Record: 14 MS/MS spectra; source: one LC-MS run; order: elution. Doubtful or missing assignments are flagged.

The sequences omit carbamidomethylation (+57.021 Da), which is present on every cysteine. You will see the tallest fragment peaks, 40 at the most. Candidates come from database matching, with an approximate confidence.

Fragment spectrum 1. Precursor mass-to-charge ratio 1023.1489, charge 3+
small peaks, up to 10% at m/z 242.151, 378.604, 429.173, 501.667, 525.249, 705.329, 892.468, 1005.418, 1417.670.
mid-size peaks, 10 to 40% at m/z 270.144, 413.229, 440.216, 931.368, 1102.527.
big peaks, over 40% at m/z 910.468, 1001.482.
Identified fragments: 1001.482 y9; 270.144 b3-H2O; 413.229 y3; 1102.527 b11; 705.329 y5; 525.249 y4-NH3
Hits:
* SSLSTAQLQADPTM(ox)TTANETPGAAYETHR isolated at M+2 (prob. 55%)

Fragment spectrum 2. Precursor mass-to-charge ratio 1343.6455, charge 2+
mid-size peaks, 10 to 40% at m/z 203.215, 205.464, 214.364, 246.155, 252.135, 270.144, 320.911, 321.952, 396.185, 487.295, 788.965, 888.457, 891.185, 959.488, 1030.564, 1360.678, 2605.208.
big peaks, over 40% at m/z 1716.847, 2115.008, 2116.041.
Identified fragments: 1716.847 y19; 2115.008 y23; 270.144 int(PAT); 1360.678 y15; 959.488 y10; 888.457 y9; 487.295 y4; 246.155 y2; 252.135 int(PAT-H2O)
Hits:
* AGGN(deam)GGGVPATEPSTASAGSVAGSAGELQAR isolated at M+1 (prob. 55%)

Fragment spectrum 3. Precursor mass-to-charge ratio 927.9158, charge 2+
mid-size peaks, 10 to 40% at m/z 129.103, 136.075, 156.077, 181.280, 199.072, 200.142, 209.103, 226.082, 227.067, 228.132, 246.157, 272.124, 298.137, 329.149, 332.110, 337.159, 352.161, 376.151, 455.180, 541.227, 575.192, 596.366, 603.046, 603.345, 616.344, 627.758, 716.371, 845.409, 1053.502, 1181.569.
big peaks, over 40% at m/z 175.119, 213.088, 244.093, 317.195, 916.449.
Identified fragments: 175.119 y1; 317.195 y3; 916.449 y10; 244.093 b2; 1053.502 y11; 1181.569 y13; 209.103 int(AH); 845.409 y9; 226.082 b2-H2O; 272.124 int(DVG); 575.192 b5; 332.110 int(SED); 716.371 y8; 227.067 b2-NH3; 246.157 y2; 228.132 int(VGA)
Hits:
* NESEDVGAHAEAAAADAAR (prob. 99%)
PTMs: none; Calculated monoisotopic mass: 1853.8140 Da; Bond coverage: 10 of 18; Order not fixed by the main ion series: N1-E2, S3-D5, G7-A8, A12-D16

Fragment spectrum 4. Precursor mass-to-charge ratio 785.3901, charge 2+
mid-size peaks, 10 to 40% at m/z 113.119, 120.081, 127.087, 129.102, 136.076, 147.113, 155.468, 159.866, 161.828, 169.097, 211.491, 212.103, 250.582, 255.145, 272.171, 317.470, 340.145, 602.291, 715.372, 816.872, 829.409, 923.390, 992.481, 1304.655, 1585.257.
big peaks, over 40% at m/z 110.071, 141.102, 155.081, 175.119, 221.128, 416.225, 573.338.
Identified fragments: 175.119 y1; 416.225 y4; 155.081 int(PG); 141.102 a2; 169.097 b2; 992.481 y9; 212.103 int(GPG); 136.076 Imm-Y; 829.409 y8; 272.171 y2; 127.087 int(PG-CO); 602.291 y6; 255.145 y2-NH3; 715.372 y7
Hits:
* PAPGPGTYNLADSGPR (prob. 99%)
PTMs: none; Calculated monoisotopic mass: 1568.7583 Da; Bond coverage: 8 of 15; Order not fixed by the main ion series: P1-A2, P3-T7, A11-D12, S13-G14

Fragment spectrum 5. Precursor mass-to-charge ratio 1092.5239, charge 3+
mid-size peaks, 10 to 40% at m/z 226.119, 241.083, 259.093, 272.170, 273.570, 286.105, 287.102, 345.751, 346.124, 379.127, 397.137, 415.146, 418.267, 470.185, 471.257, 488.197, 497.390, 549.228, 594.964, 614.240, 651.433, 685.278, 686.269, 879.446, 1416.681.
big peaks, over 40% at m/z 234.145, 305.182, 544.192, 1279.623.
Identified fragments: 1279.623 y12; 234.145 y2; 305.182 y3; 544.192 b5-NH3; 259.093 int(EE); 346.124 int(SEE); 415.146 b4-NH3; 614.240 b6-H2O; 241.083 int(EE-H2O); 1416.681 y13; 686.269 b7-NH3; 418.267 y4; 685.278 b7-H2O; 286.105 b3-NH3
Hits:
* QSSEEAAVATAEDGSGVAVVHPDEGTQAYLASK isolated at M+1 (prob. 60%)

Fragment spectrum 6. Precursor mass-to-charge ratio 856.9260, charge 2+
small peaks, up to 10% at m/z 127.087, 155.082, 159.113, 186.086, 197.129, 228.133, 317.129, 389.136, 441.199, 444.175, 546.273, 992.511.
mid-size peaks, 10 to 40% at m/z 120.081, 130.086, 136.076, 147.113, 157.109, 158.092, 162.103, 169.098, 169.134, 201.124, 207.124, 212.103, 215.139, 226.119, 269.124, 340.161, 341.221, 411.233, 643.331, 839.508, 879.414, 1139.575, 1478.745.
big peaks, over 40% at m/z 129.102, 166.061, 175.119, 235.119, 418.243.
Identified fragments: 235.119 b2; 175.119 y1; 418.243 y4; 1478.745 y16; 207.124 a2; 340.161 int(PGGGA); 879.414 y9; 158.092 y1-NH3; 269.124 int(PGGG); 1139.575 y11; 215.139 int(LT); 212.103 int(PGG); 120.081 Imm-F; 157.109 y1-H2O; 197.129 int(LT-H2O); 155.082 int(PG); 127.087 int(PG-CO); 992.511 y10; 186.086 int(GGA)
Hits:
* PHPGGGAFLTTGSDGSVR (prob. 90%)
PTMs: none; Calculated monoisotopic mass: 1711.8278 Da; Bond coverage: 6 of 17; Order not fixed by the main ion series: P1-H2, P3-A7, T10-D14, G15-V17

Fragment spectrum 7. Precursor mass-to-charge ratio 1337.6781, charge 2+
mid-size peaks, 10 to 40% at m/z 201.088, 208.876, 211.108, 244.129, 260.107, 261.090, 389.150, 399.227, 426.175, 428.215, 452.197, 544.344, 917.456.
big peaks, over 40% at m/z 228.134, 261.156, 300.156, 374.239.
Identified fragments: 261.156 y2; 300.156 b3; 374.239 y3; 228.134 int(VQ); 428.215 int(AEVQ); 201.088 int(AE); 544.344 y5; 399.227 b4; 389.150 int(QME); 244.129 y2-NH3; 261.090 int(ME); 260.107 int(QM)
Hits:
* VAEVQMELLSGQGAGGGSGGASADAVINK isolated at M+1 (prob. 60%)

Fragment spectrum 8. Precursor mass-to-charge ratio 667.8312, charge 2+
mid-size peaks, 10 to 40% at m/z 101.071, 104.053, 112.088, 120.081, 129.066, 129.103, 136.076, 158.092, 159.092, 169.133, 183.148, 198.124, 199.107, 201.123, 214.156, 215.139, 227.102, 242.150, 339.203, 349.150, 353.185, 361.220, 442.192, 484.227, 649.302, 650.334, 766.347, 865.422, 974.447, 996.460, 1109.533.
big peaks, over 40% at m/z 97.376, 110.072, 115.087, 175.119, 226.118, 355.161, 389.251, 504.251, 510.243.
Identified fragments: 226.118 b2; 175.119 y1; 504.251 y5; 339.203 b3; 198.124 a2; 158.092 y1-NH3; 120.081 Imm-F; 104.053 Imm-M; 101.071 Imm-Q; 1109.533 y10; 865.422 y8; 996.460 y9; 766.347 y7; 112.088 Imm-R-NH3
Hits:
* PQLMVFDASGNR (prob. 99%)
PTMs: none; Calculated monoisotopic mass: 1333.6449 Da; Bond coverage: 6 of 11; Order not fixed by the main ion series: P1-Q2, F6-D7, A8-N11

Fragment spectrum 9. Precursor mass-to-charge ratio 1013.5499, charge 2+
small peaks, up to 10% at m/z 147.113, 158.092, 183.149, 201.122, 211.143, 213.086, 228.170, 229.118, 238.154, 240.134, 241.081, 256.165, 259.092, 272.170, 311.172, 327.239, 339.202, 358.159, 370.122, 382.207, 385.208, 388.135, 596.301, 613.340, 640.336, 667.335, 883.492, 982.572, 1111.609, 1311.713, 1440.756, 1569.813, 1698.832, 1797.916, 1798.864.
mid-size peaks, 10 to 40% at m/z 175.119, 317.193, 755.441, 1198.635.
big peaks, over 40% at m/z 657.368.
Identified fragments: 175.119 y1; 317.193 y3; 1198.635 y11; 755.441 y7; 228.170 b2; 1311.713 y12; 201.122 int(LS); 327.239 b3; 1440.756 y13; 883.492 y8; 229.118 int(VE); 1698.832 y15; 982.572 y9; 1111.609 y10; 339.202 int(QPL); 1797.916 y16; 259.092 int(EE); 241.081 int(EE-H2O); 1569.813 y14; 358.159 int(VEE); 158.092 y1-NH3; 370.122 int(EEE-H2O); 388.135 int(EEE); 211.143 b2-NH3
Hits:
* VKVEEELSEVQPLIDAAR isolated at M+1 (prob. 99%)
PTMs: none; Calculated monoisotopic mass: 2024.0790 Da; Bond coverage: 12 of 17; Order not fixed by the main ion series: V1-K2, P12-D15

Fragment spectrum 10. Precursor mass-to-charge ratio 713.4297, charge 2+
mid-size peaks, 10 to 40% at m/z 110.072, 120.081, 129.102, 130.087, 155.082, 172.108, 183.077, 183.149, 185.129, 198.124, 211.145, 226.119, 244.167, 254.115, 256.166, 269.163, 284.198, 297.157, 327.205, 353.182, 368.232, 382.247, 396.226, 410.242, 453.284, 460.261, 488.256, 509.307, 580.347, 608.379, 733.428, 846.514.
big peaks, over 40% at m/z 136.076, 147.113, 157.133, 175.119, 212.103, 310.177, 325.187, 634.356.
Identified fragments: 634.356 y5; 325.187 int(PNL); 157.133 a2; 136.076 Imm-Y; 147.113 y1; 310.177 y2; 226.119 int(AT(-h2o)A); 297.157 int(AT(-h2o)AA); 129.102 y1-H2O; 410.242 b5; 130.087 y1-NH3; 382.247 a5; 733.428 y6; 185.129 b2; 256.166 b3; 846.514 y7; 284.198 int(AVI); 580.347 b7
Hits:
* ALAT(-h2o)AAVIVPNLYK (prob. 80%)

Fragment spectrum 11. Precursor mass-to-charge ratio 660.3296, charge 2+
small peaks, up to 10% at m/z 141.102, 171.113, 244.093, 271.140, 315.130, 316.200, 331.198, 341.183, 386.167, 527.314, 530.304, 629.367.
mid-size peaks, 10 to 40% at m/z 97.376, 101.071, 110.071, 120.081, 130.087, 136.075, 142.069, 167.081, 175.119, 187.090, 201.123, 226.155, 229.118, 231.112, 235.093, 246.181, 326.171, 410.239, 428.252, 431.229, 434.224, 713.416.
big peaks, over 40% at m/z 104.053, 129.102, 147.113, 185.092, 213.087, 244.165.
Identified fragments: 213.087 b2; 185.092 a2; 147.113 y1; 129.102 y1-H2O; 120.081 Imm-F; 130.087 y1-NH3; 246.181 y2; 326.171 b3; 315.130 int(DGAA); 244.093 int(DGA); 271.140 int(GAAA)
Hits:
* PDLTDFDGAAAVK (prob. 60%)

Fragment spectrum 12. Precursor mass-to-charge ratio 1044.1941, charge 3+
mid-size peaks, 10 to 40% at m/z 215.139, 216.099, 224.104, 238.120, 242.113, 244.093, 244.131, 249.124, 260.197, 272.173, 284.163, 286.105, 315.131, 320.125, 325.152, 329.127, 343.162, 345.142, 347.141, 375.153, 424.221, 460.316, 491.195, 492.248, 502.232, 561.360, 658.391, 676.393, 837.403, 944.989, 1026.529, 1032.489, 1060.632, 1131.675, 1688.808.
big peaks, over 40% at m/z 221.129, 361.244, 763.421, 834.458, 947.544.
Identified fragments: 221.129 a2; 361.244 y3; 834.458 y8; 947.544 y9; 763.421 y7; 561.360 y5; 329.127 int(VCS-H2O); 249.124 b2; 260.197 y2; 244.093 int(NE); 1060.632 y10; 1131.675 y11; 676.393 y6; 347.141 int(VCS); 375.153 int(ASDT); 216.099 int(TN); 315.131 int(NEA); 460.316 y4; 345.142 int(TNE); 215.139 int(TL); 502.232 b5-H2O; 320.125 int(FN(deam)G)
Hits:
* TFN(deam)GVCSVASATTVTGTTNEALLASDTVTLK (prob. 70%)
* TFNGVCSVASATTVTGTTNEALLASDTVTLK isolated at M+1 (prob. 5%)

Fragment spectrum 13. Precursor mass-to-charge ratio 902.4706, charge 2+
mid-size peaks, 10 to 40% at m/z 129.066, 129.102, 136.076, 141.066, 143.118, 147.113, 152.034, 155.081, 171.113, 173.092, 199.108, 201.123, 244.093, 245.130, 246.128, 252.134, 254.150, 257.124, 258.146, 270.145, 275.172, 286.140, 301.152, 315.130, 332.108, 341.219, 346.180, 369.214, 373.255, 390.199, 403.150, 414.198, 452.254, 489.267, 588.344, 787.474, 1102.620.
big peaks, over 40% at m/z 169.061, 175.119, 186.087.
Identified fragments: 186.087 b2; 169.061 b2-NH3; 129.102 y1-H2O; 147.113 y1; 270.145 int(PTA); 369.214 int(PTAV); 252.134 int(PTA-H2O); 1102.620 y10; 332.108 int(TDD); 257.124 b3; 258.146 y2-H2O; 346.180 int(TML); 301.152 int(QAT)
Hits:
* GQATDDLPTAVTMLLEK isolated at M+1 (prob. 65%)

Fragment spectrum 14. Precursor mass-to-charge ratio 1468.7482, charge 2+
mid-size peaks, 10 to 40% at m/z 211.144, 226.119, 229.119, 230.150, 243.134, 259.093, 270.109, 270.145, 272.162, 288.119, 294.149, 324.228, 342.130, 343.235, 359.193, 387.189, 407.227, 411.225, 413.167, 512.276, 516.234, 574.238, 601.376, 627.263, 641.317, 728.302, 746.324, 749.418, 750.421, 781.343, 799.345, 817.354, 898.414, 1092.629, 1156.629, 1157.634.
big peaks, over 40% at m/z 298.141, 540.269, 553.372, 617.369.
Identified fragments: 617.369 y5; 553.372 y5-CH4SO; 540.269 int(PAELE); 298.141 int(PAE); 288.119 b3; 799.345 b8-H2O; 1092.629 y10-CH4SO; 324.228 int(PIL); 294.149 y2; 407.227 y3; 411.225 int(PAEL); 270.109 b3-H2O; 728.302 b7-H2O; 817.354 b8; 387.189 b4; 343.235 y3-CH4SO; 1157.634 y10 isotope; 1156.629 y10; 746.324 b7; 359.193 a4; 272.162 int(TAV); 230.150 y2-CH4SO; 270.145 int(TPA); 898.414 b9-H2O; 627.263 b6-H2O; 516.234 b5
Hits:
* ATDVEETAVMFDIAALTPAELEPILM(ox)K isolated at M+2 (prob. 90%)
PTMs: oxidation on M26; Calculated monoisotopic mass: 2933.4654 Da; Bond coverage: 9 of 26; Order not fixed by the main ion series: A1-D3, E6-T7, V9-T17, P18-E22, P23-I24, M26-K27

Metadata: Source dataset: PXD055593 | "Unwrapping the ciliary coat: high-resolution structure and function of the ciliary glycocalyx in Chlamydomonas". Species of origin: Chlamydomonas reinhardtii. The study characterises the ciliary glycocalyx of Chlamydomonas reinhardtii, whose main component is the mucin-like glycoprotein FMG1B, using cryo-EM, cryo-ET and proteomics, and compares wild type with fmg1b and fmg1a-fmg1b mutants. The runs deposited here are in-source CID LC-MS/MS analyses of isolated cilia from the wild-type strain, used to identify N-glycosites of FMG1B. Sample details: strain: M32; genotype: wild type; material: isolated cilia. Enzymatic digestion was performed using trypsin. Spectra were recorded on Q Exactive HF using HCD fragmentation.